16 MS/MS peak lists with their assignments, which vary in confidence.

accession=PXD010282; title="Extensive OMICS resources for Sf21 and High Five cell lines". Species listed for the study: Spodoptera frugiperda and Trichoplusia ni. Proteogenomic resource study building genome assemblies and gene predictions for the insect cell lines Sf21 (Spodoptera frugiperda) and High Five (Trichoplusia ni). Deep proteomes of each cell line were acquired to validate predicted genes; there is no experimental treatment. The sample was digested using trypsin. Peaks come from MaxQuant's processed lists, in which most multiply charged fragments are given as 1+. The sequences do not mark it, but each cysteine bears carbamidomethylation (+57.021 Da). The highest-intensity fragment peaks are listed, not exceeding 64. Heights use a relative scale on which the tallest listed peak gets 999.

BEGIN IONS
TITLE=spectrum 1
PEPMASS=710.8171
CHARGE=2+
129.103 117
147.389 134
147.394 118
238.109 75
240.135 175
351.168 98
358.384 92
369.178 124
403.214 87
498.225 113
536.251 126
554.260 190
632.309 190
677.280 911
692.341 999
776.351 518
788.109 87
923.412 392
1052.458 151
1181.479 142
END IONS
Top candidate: [-17.0265]-QKEEFVCNGGNR
Chance of being right: 90%
Other possibilities: none in contention
Fragment ions:
677.28	y(6)
776.35	y(7)
923.41	y(8)
240.14	b(2)
1052.46	y(9)
369.18	b(3)
498.23	b(4)
351.17	b(3)-H2O

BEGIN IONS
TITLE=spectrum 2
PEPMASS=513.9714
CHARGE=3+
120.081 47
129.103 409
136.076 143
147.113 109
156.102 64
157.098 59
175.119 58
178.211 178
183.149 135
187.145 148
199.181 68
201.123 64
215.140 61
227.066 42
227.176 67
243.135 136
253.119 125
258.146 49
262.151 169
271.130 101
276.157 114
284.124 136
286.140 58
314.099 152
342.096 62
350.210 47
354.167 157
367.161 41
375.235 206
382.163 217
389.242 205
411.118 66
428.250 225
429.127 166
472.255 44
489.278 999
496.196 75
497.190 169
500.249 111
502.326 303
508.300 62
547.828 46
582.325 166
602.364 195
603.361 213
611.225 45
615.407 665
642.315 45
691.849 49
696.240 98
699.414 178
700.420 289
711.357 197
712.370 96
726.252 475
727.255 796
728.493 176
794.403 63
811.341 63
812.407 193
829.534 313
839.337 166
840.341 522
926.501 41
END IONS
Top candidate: KVAEPGETILLLEK
Chance of being right: 99%
Other possibilities: none in contention
Fragment ions:
615.41	y(5)
129.10	y(1)-H2O
829.53	y(7)
502.33	y(4)
428.25	b(4)
389.24	y(3)
711.36	b(7)
812.41	b(8)
728.49	y(6)
582.33	b(6)
284.12	internal-EPG
276.16	y(2)
147.11	y(1)
794.40	b(8)-H2O
508.30	y(9)(2+)
258.15	y(2)-H2O
547.83	y(10)-H2O(2+)

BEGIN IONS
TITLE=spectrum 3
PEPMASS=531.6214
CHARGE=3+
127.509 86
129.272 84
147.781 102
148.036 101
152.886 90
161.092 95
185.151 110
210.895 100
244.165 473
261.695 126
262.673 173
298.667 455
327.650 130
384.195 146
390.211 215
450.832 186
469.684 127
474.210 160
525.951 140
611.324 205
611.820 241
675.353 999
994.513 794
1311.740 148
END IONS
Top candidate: RRPADTPAEVQQPK
Chance of being right: 90%
Other possibilities: none in contention
Fragment ions:
675.35	b(12)(2+)
994.51	b(9)
244.17	y(2)
298.67	b(5)(2+)
611.82	b(11)(2+) iso1
611.32	b(11)(2+)
525.95	precursor-NH3(3+)

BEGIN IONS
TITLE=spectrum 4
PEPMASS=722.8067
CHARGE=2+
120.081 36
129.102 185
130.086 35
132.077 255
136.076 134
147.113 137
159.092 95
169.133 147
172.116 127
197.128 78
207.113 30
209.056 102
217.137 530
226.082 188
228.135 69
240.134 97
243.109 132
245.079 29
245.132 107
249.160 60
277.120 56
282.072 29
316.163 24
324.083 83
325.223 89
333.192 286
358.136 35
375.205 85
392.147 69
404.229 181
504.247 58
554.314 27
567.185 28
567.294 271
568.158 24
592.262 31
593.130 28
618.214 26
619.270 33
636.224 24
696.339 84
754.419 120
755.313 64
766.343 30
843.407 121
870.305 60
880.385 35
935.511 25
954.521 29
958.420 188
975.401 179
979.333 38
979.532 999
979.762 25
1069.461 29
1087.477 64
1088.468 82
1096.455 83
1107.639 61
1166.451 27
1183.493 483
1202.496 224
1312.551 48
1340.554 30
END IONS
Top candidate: NQDEDFEYAWK
Chance of being right: 99%
Other possibilities: none in contention
Fragment ions:
333.19	y(2)
567.29	y(4)
1202.50	y(9)
226.08	b(2)-NH3
958.42	y(7)
129.10	y(1)-H2O
404.23	y(3)
147.11	y(1)
136.08	immonium Y
243.11	b(2)
843.41	y(6)
159.09	immonium W
696.34	y(5)
392.15	internal-EDF
1087.48	y(8)
1312.55	y(10)-H2O
120.08	immonium F
130.09	y(1)-NH3
358.14	b(3)
1069.46	y(8)-H2O
316.16	y(2)-NH3

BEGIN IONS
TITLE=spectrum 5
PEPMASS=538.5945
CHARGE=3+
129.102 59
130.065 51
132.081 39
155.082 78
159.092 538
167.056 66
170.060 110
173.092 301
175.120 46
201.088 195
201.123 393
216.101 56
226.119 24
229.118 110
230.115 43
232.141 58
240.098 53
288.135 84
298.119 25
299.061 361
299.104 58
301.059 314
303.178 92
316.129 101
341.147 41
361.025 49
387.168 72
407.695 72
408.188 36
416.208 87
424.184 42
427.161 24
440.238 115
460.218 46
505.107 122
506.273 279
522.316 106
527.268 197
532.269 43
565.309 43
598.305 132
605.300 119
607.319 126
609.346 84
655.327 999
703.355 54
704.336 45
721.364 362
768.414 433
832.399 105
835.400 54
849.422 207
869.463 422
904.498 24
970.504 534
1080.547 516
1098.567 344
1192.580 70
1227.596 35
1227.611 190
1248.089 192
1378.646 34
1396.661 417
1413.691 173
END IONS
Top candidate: AEWEQTTLGASHAGR
Chance of being right: 99%
Other possibilities: none in contention
Fragment ions:
655.33	y(7)
159.09	immonium W
970.50	y(10)
1080.55	y(11)-H2O
768.41	y(8)
869.46	y(9)
1396.66	y(13)-NH3
1098.57	y(11)
173.09	a(2)
527.27	y(5)
201.09	b(2)
1227.61	y(12)
1413.69	y(13)
598.31	y(6)
605.30	y(12)-H2O(2+)
440.24	y(4)
316.13	internal-EW
303.18	y(3)
288.14	internal-EW-CO
387.17	b(3)
232.14	y(2)
175.12	y(1)
230.12	internal-QT
298.12	internal-EW-H2O

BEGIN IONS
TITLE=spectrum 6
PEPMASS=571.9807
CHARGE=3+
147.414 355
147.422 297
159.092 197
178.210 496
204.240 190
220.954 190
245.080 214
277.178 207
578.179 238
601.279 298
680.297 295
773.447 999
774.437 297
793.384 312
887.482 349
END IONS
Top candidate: TAIADELINPETSLVK
Chance of being right: 60%
Other possibilities: none in contention
Fragment ions:
773.45	y(7)
887.48	y(8)
601.28	b(6)

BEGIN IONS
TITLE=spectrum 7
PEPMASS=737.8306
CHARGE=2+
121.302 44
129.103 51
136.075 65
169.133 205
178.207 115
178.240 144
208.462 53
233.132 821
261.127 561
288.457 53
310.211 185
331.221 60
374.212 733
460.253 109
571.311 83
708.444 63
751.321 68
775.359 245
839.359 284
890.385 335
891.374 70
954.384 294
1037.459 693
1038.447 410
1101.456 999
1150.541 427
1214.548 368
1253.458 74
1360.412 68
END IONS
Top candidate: M[+15.9949]LIFDAEDM[+15.9949]TTR
Chance of being right: 90%
Other possibilities: none in contention
Fragment ions:
1101.46	y(9)
233.13	a(2)
374.21	b(3)
1037.46	y(9)-CH4SO
261.13	b(2)
1150.54	y(10)-CH4SO
1214.55	y(10)
890.39	y(8)-CH4SO
954.38	y(8)
839.36	y(7)
775.36	y(7)-CH4SO
310.21	b(3)-CH4SO
460.25	y(4)-CH4SO

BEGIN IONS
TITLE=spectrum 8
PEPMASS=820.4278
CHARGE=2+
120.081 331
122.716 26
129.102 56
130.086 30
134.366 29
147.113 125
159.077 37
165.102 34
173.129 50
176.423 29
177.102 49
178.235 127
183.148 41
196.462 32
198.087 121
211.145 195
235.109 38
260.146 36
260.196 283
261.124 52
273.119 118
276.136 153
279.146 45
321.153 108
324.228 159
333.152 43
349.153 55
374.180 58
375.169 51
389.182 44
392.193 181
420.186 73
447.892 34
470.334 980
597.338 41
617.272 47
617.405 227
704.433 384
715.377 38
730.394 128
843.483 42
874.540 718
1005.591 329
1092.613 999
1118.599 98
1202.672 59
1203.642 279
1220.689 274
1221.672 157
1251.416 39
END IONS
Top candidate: ASGGFQSMGLSFPIIK
Chance of being right: 99%
Other possibilities: none in contention
Fragment ions:
1092.61	y(10)
470.33	y(4)
874.54	y(8)
704.43	y(6)
120.08	immonium F
1005.59	y(9)
260.20	y(2)
1203.64	y(11)-NH3
617.41	y(5)
211.15	internal-PI
392.19	a(5)
324.23	internal-PII
276.14	internal-FQ
147.11	y(1)
198.09	b(3)-H2O
273.12	b(4)
420.19	b(5)
1202.67	y(11)-H2O
129.10	y(1)-H2O
349.15	internal-SGGF
617.27	b(7)-H2O
183.15	internal-PI-CO
235.11	internal-SF
159.08	b(2)
130.09	y(1)-NH3

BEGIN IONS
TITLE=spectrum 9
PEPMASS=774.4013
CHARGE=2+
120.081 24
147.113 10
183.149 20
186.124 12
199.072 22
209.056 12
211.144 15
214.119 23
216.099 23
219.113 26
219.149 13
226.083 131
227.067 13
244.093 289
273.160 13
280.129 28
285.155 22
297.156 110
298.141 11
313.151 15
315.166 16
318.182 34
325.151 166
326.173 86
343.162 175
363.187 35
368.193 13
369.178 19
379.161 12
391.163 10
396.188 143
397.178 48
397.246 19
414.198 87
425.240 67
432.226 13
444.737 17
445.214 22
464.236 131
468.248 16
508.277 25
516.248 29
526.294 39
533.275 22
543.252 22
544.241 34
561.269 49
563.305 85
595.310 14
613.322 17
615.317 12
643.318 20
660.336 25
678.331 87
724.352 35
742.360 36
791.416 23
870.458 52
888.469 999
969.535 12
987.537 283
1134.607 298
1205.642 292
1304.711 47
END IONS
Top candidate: ENVAFVPIDVTSEK
Chance of being right: 99%
Other possibilities: none in contention
Fragment ions:
888.47	y(8)
1134.61	y(10)
1205.64	y(11)
244.09	b(2)
987.54	y(9)
343.16	b(3)
325.15	b(3)-H2O
396.19	b(4)-H2O
226.08	b(2)-H2O
464.24	y(4)
678.33	y(6)
414.20	b(4)
326.17	internal-PID
563.31	y(5)
425.24	internal-VPID
561.27	b(5)
1304.71	y(12)
363.19	y(3)
318.18	internal-VAF
544.24	b(5)-NH3
219.11	internal-AF
660.34	b(6)
120.08	immonium F
214.12	internal-NV
791.42	y(7)
216.10	a(2)
285.16	internal-NVA
533.28	a(5)
543.25	b(5)-H2O
183.15	internal-PI-CO
613.32	internal-PIDVTS
444.74	y(8)(2+)
315.17	a(3)
211.14	internal-PI
227.07	b(2)-NH3
432.23	internal-NVAF
186.12	internal-NV-CO
969.54	y(9)-H2O
147.11	y(1)

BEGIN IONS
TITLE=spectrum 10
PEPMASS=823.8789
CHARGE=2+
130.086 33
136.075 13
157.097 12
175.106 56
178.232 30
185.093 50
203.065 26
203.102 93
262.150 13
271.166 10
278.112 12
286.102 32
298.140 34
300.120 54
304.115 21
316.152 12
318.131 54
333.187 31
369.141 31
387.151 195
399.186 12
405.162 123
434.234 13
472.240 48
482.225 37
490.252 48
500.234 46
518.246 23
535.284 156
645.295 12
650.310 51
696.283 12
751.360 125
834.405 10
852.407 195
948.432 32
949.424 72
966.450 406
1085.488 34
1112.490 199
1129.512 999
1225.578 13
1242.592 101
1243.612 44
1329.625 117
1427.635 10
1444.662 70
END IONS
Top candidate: TTDSIYNTTDTTASR
Chance of being right: 99%
Other possibilities: none in contention
Fragment ions:
1129.51	y(10)
966.45	y(9)
852.41	y(8)
387.15	b(4)-H2O
535.28	y(5)
751.36	y(7)
405.16	b(4)
1329.63	y(12)
1242.59	y(11)
203.10	b(2)
949.42	y(9)-NH3
1444.66	y(13)
175.11	a(2)
318.13	b(3)
300.12	b(3)-H2O
650.31	y(6)
185.09	b(2)-H2O
490.25	a(5)
500.23	b(5)-H2O
298.14	internal-DSI-H2O
948.43	y(9)-H2O
286.10	internal-TDS-H2O
333.19	y(3)
203.07	internal-DS
518.25	b(5)
304.12	internal-TDS
434.23	y(4)
136.08	immonium Y
1225.58	y(11)-NH3
262.15	y(2)
278.11	internal-YN
316.15	internal-DSI
834.41	y(8)-H2O
1427.64	y(13)-NH3

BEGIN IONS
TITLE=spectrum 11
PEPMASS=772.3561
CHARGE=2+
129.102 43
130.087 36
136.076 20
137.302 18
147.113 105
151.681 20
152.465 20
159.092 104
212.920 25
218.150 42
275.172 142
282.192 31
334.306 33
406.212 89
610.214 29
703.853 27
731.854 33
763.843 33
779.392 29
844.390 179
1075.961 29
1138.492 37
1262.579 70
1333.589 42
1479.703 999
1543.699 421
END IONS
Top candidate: WSALRDDFM[+15.9949]MGAK
Chance of being right: 90%
Other possibilities: none in contention
Fragment ions:
1543.70	precursor
844.39	b(7)
275.17	y(3)
147.11	y(1)
159.09	immonium W
406.21	y(4)
129.10	y(1)-H2O
218.15	y(2)
1138.49	b(9)
130.09	y(1)-NH3
763.84	precursor-NH3(2+)

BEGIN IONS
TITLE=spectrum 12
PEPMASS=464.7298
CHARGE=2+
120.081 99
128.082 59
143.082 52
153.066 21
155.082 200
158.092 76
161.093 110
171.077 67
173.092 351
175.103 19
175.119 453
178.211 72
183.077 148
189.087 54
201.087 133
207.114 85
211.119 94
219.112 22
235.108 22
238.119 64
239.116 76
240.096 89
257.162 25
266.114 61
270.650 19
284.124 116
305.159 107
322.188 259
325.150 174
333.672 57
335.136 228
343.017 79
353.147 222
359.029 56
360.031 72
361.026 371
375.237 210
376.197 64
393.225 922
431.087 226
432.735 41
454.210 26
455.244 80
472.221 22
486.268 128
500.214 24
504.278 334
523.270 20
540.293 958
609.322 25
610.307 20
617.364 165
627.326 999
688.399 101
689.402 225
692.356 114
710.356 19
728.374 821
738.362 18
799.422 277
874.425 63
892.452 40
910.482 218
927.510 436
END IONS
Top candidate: EATSFAFR
Chance of being right: 99%
Other possibilities: none in contention
Fragment ions:
627.33	y(5)
540.29	y(4)
393.23	y(3)
728.37	y(6)
175.12	y(1)
173.09	a(2)
322.19	y(2)
183.08	b(2)-H2O
201.09	b(2)
284.12	b(3)-H2O
161.09	internal-TS-CO
305.16	y(2)-NH3
120.08	immonium F
207.11	internal-SF-CO
158.09	y(1)-NH3
171.08	internal-TS-H2O
376.20	y(3)-NH3
189.09	internal-TS
219.11	internal-FA
235.11	internal-SF
523.27	y(4)-NH3
710.36	y(6)-H2O
270.65	y(4)(2+)

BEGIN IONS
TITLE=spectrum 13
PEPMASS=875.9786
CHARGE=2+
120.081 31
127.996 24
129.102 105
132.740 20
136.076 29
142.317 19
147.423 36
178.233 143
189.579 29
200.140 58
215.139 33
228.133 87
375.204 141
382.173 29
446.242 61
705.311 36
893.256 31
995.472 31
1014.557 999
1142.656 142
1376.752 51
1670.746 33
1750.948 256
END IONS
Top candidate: NLFAYKPAGEVTTAIR
Chance of being right: 90%
Other possibilities: none in contention
Fragment ions:
1014.56	y(10)
1750.95	precursor
1142.66	y(11)
375.20	b(3)
228.13	b(2)
446.24	b(4)
200.14	a(2)
1376.75	y(13)
120.08	immonium F
136.08	immonium Y

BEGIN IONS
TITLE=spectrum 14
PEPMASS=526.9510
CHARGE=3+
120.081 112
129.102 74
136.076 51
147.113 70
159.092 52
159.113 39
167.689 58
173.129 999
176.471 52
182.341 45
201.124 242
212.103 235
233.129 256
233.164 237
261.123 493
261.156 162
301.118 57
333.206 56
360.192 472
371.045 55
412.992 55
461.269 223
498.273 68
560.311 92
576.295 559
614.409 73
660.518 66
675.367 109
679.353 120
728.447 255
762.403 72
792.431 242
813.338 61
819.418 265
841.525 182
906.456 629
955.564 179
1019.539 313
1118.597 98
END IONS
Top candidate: SLPYVISGSVDQSVK
Chance of being right: 99%
Other possibilities: none in contention
Fragment ions:
173.13	a(2)
906.46	y(9)
576.30	y(5)
261.12	internal-PY
360.19	internal-PYV
1019.54	y(10)
819.42	y(8)
233.13	internal-PY-CO
201.12	b(2)
461.27	y(4)
675.37	y(6)
1118.60	y(11)
560.31	b(5)
129.10	y(1)-H2O
762.40	y(7)
147.11	y(1)
136.08	immonium Y

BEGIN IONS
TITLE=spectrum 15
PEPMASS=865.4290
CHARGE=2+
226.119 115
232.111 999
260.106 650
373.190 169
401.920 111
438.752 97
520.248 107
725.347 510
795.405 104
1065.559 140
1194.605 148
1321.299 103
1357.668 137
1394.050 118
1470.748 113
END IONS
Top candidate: CVIYENLIGASEFSK
Chance of being right: 90%
Other possibilities: none in contention
Fragment ions:
232.11	a(2)
260.11	b(2)
725.35	y(7)
373.19	b(3)
1194.61	y(11)
1065.56	y(10)
1357.67	y(12)
1470.75	y(13)

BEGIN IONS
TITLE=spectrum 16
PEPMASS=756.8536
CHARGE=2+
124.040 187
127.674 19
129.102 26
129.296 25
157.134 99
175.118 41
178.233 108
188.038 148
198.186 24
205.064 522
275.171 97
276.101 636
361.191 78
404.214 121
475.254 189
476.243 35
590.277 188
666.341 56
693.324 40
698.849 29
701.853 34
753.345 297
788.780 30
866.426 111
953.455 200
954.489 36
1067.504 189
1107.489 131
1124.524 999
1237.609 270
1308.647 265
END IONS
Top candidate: GM[+15.9949]AIGNSLYDAEGAK
Chance of being right: 99%
Other possibilities: none in contention
Fragment ions:
1124.52	y(11)
276.10	b(3)
205.06	b(2)
753.35	y(7)
1237.61	y(12)
1308.65	y(13)
953.46	y(9)
1067.50	y(10)
475.25	y(5)
590.28	y(6)
1107.49	y(11)-NH3
404.21	y(4)
866.43	y(8)
275.17	y(3)
129.10	y(1)-H2O